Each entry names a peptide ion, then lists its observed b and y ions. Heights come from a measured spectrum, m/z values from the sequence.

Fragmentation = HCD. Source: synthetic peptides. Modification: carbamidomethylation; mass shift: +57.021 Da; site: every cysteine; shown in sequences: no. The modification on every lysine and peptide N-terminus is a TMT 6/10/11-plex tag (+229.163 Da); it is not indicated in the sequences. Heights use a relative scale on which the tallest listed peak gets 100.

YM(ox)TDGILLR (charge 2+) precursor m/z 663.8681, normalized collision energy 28
175.1190 57 y1
288.2030 4 y2
393.2336 18 b1
394.2372 3 y7^2+
401.2871 3 y3
540.2689 3 b2
571.3926 100 y5
686.4196 10 y6
756.3436 34 b4
787.4672 5 y7
813.3651 4 b5
926.4491 10 b6
934.5026 3 y8
1039.5332 7 b7
1152.6172 6 b8

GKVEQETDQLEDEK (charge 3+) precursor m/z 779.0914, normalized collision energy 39
287.1917 4 b1
322.7284 7 b2^2+
372.2626 7 b3^2+
376.2757 35 y1
436.7839 32 b4^2+
500.8132 18 b5^2+
505.3183 52 y2
565.3345 33 b6^2+
615.8583 12 b7^2+
620.3453 29 y3
644.4496 7 b2
673.3718 100 b8^2+
732.3568 1 y10^2+
737.4011 34 b9^2+
743.5180 4 b3
749.3879 33 y4
793.9431 4 b10^2+
858.4644 4 b11^2+
862.4719 14 y5
872.5605 6 b4
915.9779 3 b12^2+
980.4992 2 b13^2+
990.5305 6 y6
1000.6191 3 b5
1105.5575 2 y7
1129.6617 3 b6
1206.6051 3 y8
1345.7363 4 b8
1473.7949 2 b9

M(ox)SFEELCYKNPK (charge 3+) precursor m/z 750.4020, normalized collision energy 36
376.2757 22 y1
377.2056 9 b1
464.2376 3 b2
472.8183 13 y4^2+
473.3285 100 y2
554.3500 16 y5^2+
587.3714 31 y3
611.3060 3 b3
634.3653 17 y6^2+
690.9073 23 y7^2+
740.3486 4 b4
755.4286 14 y8^2+
819.9499 9 y9^2+
831.9172 4 b9^2+
869.3912 7 b5
888.9387 6 b10^2+
893.4841 33 y10^2+
937.0001 28 y11^2+
944.6293 8 y4
982.4753 3 b6
1107.6926 6 y5
1142.5060 2 b7
1267.7233 6 y6
1380.8074 2 y7
1872.9930 4 y11

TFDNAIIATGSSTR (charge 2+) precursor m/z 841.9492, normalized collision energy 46
175.1190 74 y1
276.1666 16 y2
331.2179 57 b1
363.1987 9 y3
450.2307 8 y4
478.2863 20 b2
507.2521 16 y5
593.3132 98 b3
608.2998 10 y6
679.3369 24 y7
707.3562 97 b4
778.3933 100 b5
792.4210 10 y8
891.4774 31 b6
905.5051 5 y9
976.5422 8 y10
1004.5614 5 b7
1075.5985 3 b8
1090.5851 19 y11

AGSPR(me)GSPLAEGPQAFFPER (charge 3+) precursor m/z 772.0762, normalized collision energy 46
120.0811 100 imm F
175.1190 100 y1
301.2073 21 b1
304.1616 3 y2
356.7188 15 b5^2+
358.2288 20 b2
385.2296 7 b6^2+
401.2143 29 y3
428.7455 8 b7^2+
445.2608 73 b3
477.2719 4 b8^2+
533.8140 24 b9^2+
569.3325 36 b10^2+
633.8538 44 b11^2+
662.3646 65 b12^2+
695.3511 15 y5
710.8909 9 b13^2+
712.4304 3 b5
766.3882 18 y6
774.9202 34 b14^2+
810.4388 6 b15^2+
856.4838 3 b7
894.4468 6 y7
953.5366 3 b8
991.4996 6 y8
1048.5210 14 y9
1066.6206 2 b9
1070.5549 4 b19^2+
1137.6577 5 b10
1177.5636 5 y10
1248.6007 6 y11
1266.7003 5 b11
1323.7218 6 b12
1361.6848 2 y12
1420.7745 3 b13
1458.7375 6 y13
1602.7911 2 y15